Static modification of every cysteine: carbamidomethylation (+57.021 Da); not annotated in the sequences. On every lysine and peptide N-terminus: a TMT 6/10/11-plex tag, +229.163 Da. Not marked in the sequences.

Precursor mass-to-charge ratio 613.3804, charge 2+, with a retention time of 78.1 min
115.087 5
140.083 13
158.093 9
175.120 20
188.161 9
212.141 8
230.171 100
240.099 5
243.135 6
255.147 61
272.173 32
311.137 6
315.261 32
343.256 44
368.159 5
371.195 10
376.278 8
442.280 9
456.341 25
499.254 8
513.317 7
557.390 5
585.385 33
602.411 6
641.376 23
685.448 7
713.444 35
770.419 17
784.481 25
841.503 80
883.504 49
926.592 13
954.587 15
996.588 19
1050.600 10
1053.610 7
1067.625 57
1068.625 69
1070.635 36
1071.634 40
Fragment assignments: {"y1": 175.12, "y2": 272.17, "y4": 442.28, "y5": 513.32, "y6": 641.38, "y7": 770.42, "y8": 883.50, "b1": 343.26, "b2": 456.34, "b3": 585.39, "b4": 713.44, "b5": 784.48, "b6": 841.50, "b7": 954.59, "y1-NH3": 158.09, "y2-NH3": 255.15, "a1": 315.26, "a3": 557.39, "a4": 685.45, "a7": 926.59, "int(IE)": 243.14, "int(IEQ)": 371.20, "cleaved tag": 230.17}
Candidate sequences:
* IIEQAGIPR (0.99)
Modified residues: only the fixed ones
Molecular formula: C52[13C]4H97N14[15N]O15
Theoretical neutral mass: 1224.7393 Da
Share of listed intensity explained: 68%
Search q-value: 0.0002
Species: Desulfitobacterium hafniense
Measured neutral mass: 1224.746 Da
Order not shown by the fragments: none

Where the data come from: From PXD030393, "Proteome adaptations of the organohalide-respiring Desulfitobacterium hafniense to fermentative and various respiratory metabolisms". The specimen is from Desulfitobacterium hafniense DCB-2. Conditions of this sample: strain: DCB-2; material: cells; extract: OFF-Gel peptide fraction; fraction: 07. Proteins were cut into peptides with trypsin. Fragment spectra were generated by HCD and measured on Orbitrap Fusion Lumos.